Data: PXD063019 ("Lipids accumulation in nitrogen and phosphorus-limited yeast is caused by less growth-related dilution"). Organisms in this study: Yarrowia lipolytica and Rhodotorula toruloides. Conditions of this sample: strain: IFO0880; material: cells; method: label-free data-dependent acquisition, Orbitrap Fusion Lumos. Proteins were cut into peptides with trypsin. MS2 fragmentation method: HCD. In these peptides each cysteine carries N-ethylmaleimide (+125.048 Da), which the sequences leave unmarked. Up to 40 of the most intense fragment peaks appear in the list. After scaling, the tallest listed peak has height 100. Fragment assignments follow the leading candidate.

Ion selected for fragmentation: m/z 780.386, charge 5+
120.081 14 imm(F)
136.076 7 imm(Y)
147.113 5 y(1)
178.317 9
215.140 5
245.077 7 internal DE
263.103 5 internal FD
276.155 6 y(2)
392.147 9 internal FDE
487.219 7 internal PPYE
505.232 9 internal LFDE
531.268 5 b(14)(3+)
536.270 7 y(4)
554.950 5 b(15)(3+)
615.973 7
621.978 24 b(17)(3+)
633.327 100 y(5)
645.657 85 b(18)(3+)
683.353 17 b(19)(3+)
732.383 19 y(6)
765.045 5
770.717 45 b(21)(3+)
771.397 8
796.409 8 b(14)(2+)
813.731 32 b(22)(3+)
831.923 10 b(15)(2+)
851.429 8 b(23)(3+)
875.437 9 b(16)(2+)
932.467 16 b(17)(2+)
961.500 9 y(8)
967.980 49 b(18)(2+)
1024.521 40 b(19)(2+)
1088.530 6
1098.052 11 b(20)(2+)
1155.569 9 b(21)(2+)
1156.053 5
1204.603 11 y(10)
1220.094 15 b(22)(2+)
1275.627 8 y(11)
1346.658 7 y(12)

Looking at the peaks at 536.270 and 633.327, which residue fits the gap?
Gap of 97.057 observed, consistent with residue mass 97.053 for proline (P).

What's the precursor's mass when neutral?
3896.894 Da, which is the difference m/z − 1.00728 multiplied by 5.

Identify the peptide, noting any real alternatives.
RTSAELHAAFEHLQASNALFDELAADQTQVPPYEK (99%)